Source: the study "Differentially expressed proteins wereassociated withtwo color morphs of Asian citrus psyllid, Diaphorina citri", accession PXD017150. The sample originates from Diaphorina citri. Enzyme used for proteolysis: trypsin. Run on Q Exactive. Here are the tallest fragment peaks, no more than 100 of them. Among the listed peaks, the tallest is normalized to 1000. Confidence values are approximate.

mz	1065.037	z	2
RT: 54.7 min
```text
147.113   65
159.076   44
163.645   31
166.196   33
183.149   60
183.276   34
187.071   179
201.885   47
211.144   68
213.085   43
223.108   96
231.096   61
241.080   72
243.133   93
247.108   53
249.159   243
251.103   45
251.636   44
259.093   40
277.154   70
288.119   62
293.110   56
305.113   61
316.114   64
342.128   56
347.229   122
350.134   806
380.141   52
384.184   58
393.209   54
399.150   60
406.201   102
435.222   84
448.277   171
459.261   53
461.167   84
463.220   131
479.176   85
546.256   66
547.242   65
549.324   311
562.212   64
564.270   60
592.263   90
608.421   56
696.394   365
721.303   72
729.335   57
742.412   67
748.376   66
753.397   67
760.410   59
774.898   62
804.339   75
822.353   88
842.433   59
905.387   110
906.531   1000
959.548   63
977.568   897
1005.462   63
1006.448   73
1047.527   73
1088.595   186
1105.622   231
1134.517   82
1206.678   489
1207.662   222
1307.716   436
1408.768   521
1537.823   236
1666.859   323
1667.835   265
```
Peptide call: GEYIEETTTQAPIFTTSLK
Estimated confidence: very strong
Chemical formula: C95H149N21O34 | Theoretical neutral mass: 2128.0576 Da | Intensity explained: 76% | Bonds covered: 15 of 18 | Protein match: LOW QUALITY PROTEIN: titin (LOC103524768, A0A3Q0IN52) | Protein positions: 1566-1584 | Neutral mass: 2128.059 Da
Ions assigned: 147.113 is y1 +K, 347.229 is y3 +SL, 448.277 is y4 +T, 549.324 is y5 +T, 696.394 is y6 +F, 906.531 is y8 +PI, 977.568 is y9 +A, 1105.622 is y10 +Q, 1206.678 is y11 +T, 1307.716 is y12 +T, 1408.768 is y13 +T, 1537.823 is y14 +E, 1666.859 is y15 +E, 187.071 is b2 +GE, 350.134 is b3 +Y, 463.220 is b4 +I, 592.263 is b5 +E, 721.303 is b6 +E, 822.353 is b7 +T, 1088.595 is y10-NH3, 760.410 is y14-H2O++, 804.339 is b7-H2O, 905.387 is b8-H2O, 159.076 is a2, 435.222 is a4, 564.270 is a5, 183.149 is PI-CO internal, 211.144 is PI internal, 231.096 is ET internal, 241.080 is EE-H2O internal, 243.133 is IE internal, 249.159 is YI-CO internal, 259.093 is EE internal, 277.154 is YI internal, 406.201 is EYI internal, 459.261 is PIFT internal